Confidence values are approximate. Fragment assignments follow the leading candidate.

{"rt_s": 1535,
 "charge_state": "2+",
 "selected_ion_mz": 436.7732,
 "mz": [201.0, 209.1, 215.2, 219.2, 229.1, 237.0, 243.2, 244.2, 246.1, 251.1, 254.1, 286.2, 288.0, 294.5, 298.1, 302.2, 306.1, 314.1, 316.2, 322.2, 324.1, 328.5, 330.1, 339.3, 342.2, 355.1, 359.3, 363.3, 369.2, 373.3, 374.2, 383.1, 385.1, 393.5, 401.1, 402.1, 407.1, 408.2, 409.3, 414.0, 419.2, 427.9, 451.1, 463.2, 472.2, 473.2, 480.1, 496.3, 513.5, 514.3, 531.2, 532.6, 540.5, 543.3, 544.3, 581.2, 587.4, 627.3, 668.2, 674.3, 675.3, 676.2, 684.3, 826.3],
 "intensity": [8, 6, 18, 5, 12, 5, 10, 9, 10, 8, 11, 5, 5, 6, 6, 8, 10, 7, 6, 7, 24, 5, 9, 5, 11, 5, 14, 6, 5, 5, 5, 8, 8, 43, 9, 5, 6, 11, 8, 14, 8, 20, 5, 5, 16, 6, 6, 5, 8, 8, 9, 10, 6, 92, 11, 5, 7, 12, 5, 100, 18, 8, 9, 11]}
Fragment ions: {"246.1": "y2 +AR", "359.3": "y3 +L", "472.2": "y4 +I", "543.3": "y5 +A", "674.3": "y6 +M", "330.1": "b2 +K(but)M", "401.1": "b3 +A", "514.3": "b4 +I", "627.3": "b5 +L", "229.1": "y2-NH3", "342.2": "y3-NH3", "383.1": "b3-H2O", "496.3": "b4-H2O", "302.2": "a2", "373.3": "a3", "427.9": "prec-H2O^2", "473.2": "y4 iso1", "544.3": "y5 iso1", "675.3": "y6 iso1"}
Rank 1: K(but)MAILAR
Confidence: 90%
Modifications: butyrylation on K1
Precursor mass error: +0.6 ppm
Share of listed intensity explained: 49%
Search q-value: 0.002
Source protein: Homoserine dehydrogenase (hom, P19582)
Taxon: Bacillus subtilis
Precursor neutral mass: 871.532 Da

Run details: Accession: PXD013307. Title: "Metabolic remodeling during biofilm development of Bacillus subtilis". Origin (species): Bacillus subtilis subsp. subtilis NCIB 3610 = ATCC 6051 = DSM 10. Recorded for this sample: strain: NCIB 3610; material: pellicle biofilm cells; time: 28 h. Proteins were subjected to digestion with trypsin. The spectra were recorded with HCD fragmentation. The fragment scans are low resolution (about ±0.5 m/z).